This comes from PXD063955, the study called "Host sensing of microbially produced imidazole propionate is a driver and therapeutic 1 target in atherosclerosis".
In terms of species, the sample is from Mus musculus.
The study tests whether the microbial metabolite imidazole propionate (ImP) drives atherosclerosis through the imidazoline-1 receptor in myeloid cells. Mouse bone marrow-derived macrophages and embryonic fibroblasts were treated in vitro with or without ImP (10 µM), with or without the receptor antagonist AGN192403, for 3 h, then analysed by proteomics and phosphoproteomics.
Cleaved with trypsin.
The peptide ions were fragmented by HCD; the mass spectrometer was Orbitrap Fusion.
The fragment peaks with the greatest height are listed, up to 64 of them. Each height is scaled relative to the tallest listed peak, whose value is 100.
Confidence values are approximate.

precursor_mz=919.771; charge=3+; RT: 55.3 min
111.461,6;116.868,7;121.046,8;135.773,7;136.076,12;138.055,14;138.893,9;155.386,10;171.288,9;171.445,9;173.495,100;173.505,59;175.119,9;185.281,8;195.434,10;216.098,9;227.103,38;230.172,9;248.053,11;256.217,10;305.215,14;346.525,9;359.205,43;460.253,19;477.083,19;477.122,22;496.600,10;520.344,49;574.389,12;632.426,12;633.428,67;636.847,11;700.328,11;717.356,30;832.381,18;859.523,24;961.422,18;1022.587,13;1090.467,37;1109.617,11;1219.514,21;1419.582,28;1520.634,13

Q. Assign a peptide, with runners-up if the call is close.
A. SK(+304.21)LPEYSQTAEEEEDQETPSR
Match confidence: very high
Other possibilities: none found

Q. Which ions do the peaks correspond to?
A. {"175.119": "y1", "359.205": "y3", "460.253": "y4", "717.356": "y6", "832.381": "y7", "961.422": "y8", "1090.467": "y9", "1219.514": "y10", "1419.582": "y12", "1520.634": "y13", "520.344": "b2", "633.428": "b3", "859.523": "b5", "1022.587": "b6", "1109.617": "b7", "700.328": "y6-NH3", "216.098": "int. SQ", "227.103": "int. PE", "136.076": "imm(Y)", "305.215": "cleaved tag"}

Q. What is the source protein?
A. Apoptotic chromatin condensation inducer in the nucleus (Acin1, Q9JIX8), residues 236 to 256.

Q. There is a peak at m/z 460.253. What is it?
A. What appears at m/z 460.253 is y4, namely the last 4 residues (TPSR), charge 1+.